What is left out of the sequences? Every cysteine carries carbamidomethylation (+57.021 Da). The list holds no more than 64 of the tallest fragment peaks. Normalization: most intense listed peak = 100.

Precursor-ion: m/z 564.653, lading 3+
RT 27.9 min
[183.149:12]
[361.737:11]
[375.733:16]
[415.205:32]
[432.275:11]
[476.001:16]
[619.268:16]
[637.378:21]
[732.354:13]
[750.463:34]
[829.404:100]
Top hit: GRPLVNLLPLEEGER, 90%
PTMs: none; Molecular formula: C74H126N22O23; Theoretical neutral mass: 1690.9366 Da; Share of listed intensity explained: 86%; Cleavages seen: 5 of 14; Neutral mass: 1690.937 Da
Ion assignments: b7++ at 375.733, y7++ at 415.205, b8++ at 432.275, y5+ at 619.268, b6+ at 637.378, y6+ at 732.354, b7+ at 750.463, y7+ at 829.404

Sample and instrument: Sample details: material: biological traces on historical clothing; extract: SDS-PAGE single band, trypsin digest. enzyme=trypsin. The measurements were made on Orbitrap Astral.